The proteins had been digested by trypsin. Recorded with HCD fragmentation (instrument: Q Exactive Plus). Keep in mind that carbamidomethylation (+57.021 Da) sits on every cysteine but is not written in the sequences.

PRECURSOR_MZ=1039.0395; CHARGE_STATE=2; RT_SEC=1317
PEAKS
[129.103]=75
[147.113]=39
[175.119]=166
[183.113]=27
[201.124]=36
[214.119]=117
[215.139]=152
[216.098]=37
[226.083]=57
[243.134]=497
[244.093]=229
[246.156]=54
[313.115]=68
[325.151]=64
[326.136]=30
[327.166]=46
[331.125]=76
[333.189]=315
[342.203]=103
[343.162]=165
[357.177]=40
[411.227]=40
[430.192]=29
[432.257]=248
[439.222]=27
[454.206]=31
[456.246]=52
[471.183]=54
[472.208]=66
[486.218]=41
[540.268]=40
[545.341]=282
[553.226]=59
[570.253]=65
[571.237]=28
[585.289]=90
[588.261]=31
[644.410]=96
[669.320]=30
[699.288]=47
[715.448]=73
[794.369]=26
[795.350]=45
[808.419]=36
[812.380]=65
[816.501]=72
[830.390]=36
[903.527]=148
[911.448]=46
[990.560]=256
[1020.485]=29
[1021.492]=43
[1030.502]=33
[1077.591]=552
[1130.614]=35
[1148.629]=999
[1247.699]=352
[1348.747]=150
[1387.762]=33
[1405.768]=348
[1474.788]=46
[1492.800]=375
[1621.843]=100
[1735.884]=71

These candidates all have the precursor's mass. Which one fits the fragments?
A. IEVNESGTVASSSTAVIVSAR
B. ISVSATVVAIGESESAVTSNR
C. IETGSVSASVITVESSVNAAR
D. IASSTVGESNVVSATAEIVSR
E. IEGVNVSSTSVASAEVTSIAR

A
Number of matched b and y ions: 23 for A, 2 for B, 3 for C, 1 for D and 3 for E.

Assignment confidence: 0.99
Fragment matches: 1148.63 y12, 1077.59 y11, 243.13 b2, 1492.80 y16, 1247.70 y13, 1405.77 y15, 333.19 y3, 545.34 y5, 990.56 y10, 432.26 y4, 244.09 internal NE, 175.12 y1, 343.16 internal EVN, 215.14 a2, 1348.75 y14, 903.53 y9, 214.12 internal VN, 342.20 b3, 1621.84 y17, 644.41 y6, 585.29 b5, 331.13 internal NES, 715.45 y7, 816.50 y8, 1735.88 y18, 313.12 internal NES-H2O, 472.21 internal EVNE, 812.38 b8-H2O, 325.15 internal EVN-H2O, 226.08 internal NE-H2O, 246.16 y2, 456.25 b4, 1474.79 y16-H2O, 911.45 b9-H2O, 216.10 internal NE-CO, 201.12 internal TV, 830.39 b8, 1130.61 y12-H2O, 1387.76 y15-H2O, 430.19 internal VNES, 183.11 internal TV-H2O, 439.22 b4-NH3